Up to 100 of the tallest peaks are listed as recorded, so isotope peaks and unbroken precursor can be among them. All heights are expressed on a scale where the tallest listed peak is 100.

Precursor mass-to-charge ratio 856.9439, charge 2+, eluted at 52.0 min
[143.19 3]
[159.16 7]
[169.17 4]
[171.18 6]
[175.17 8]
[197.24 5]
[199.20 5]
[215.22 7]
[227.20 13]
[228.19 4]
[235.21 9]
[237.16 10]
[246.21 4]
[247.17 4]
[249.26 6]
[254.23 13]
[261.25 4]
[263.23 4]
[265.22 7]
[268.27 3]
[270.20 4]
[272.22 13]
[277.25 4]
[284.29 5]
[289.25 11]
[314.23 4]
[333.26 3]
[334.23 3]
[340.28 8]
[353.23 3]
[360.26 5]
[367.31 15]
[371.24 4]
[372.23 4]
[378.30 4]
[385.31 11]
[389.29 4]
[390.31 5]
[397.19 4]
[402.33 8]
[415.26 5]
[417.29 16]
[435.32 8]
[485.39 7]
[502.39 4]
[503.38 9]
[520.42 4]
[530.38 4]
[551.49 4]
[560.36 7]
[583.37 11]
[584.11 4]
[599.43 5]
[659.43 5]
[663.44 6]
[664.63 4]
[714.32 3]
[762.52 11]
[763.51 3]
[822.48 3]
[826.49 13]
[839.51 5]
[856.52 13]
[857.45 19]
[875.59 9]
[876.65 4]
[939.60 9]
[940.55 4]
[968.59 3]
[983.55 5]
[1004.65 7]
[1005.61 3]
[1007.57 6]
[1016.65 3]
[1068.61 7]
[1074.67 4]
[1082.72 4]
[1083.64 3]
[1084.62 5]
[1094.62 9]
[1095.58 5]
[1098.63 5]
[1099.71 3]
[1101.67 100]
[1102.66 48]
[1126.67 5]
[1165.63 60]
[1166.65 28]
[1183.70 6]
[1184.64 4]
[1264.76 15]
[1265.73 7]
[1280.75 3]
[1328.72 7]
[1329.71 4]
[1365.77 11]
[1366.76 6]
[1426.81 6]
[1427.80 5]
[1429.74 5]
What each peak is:
  175.17 y1
  402.33 y3
  663.44 y5
  826.49 y6
  939.60 y7
  1068.61 y8
  1165.63 y9
  583.37 y9 2+
  1328.72 y10
  1429.74 y11
  171.18 b2
  284.29 b3
  385.31 b4
  367.31 b4-H2O
  530.38 b5-H2O
  143.19 a2
  520.42 a5
  940.55 y7 iso1
  1166.65 y9 iso1
  1329.71 y10 iso1
Match: LGITYPEIYNM(+15.99)QVR - 99%
Elemental formula: C77H121N19O23S
Calculated monoisotopic mass: 1711.8603 Da
Error: +7.5 ppm
Intensity explained: 26%
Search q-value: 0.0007
Protein: Pyruvate, phosphate dikinase (Tb11.02.4150, Q385E1)
Position in protein: 695-708
Species: Trypanosoma brucei
Neutral mass: 1711.873 Da
Order taken from the database: L1-G2, N10-M11, Q12-V13

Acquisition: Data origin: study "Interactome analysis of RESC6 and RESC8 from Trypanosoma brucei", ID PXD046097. The origin of the sample is Trypanosoma brucei. Digestion enzyme: trypsin. Instrument: Orbitrap Fusion Lumos (fragmentation by HCD). Fragment m/z values are accurate only to about 0.5.